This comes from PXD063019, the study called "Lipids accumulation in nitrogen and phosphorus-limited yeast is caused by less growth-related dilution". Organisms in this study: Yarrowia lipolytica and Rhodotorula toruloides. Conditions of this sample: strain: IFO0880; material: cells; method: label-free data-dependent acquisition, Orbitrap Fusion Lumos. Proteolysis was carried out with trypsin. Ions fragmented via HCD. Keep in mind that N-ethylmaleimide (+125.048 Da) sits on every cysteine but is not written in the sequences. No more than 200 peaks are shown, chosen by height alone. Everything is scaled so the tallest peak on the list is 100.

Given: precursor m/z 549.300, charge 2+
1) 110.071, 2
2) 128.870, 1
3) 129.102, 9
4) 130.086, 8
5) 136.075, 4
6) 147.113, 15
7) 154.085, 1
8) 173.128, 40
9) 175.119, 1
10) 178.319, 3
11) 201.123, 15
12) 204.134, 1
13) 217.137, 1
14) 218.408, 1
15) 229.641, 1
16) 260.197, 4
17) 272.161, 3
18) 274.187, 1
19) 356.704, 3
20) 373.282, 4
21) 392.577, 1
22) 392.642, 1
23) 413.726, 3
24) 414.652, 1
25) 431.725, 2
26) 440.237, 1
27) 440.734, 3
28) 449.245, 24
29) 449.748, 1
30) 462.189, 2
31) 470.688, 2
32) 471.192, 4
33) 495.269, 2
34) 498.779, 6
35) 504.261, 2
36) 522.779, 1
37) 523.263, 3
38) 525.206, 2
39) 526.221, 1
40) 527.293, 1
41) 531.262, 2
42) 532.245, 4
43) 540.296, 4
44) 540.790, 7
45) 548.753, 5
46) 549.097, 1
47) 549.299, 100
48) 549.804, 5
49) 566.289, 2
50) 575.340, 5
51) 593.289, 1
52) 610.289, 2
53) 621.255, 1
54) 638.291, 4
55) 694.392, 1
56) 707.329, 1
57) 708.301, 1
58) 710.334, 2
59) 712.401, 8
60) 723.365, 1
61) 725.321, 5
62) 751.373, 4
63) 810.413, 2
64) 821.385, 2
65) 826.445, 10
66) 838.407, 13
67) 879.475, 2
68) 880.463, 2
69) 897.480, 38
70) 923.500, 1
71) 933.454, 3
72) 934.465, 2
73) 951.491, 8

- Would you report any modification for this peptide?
  No modification to report.

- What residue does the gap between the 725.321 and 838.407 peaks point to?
  The gap amounts to 113.086; the matching residue is leucine or isoleucine (L/I) at residue mass 113.084.

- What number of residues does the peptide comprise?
  The peptide is 10 residues long.

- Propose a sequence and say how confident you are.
  TVANHSDLIK
Chance of being right: 99%

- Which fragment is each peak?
  147.113  y1
260.197  y2
373.282  y3
575.340  y5
712.401  y6
356.704  y6 2+
826.445  y7
413.726  y7 2+
897.480  y8
449.245  y8 2+
498.779  y9 2+
201.123  b2
272.161  b3
523.263  b5
610.289  b6
725.321  b7
838.407  b8
951.491  b9
129.102  y1-H2O
130.086  y1-NH3
694.392  y6-H2O
879.475  y8-H2O
880.463  y8-NH3
440.237  y8-H2O 2+
440.734  y8-NH3 2+
708.301  b7-NH3
821.385  b8-NH3
173.128  a2
495.269  a5
810.413  a8
923.500  a9
540.296  p-H2O 2+
540.790  p-NH3 2+
549.299  p 2+
110.071  imm(H)
449.748  y8 2+ iso1
549.804  p 2+ iso1

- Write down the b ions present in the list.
  b2, b3, b5, b6, b7, b8 and b9.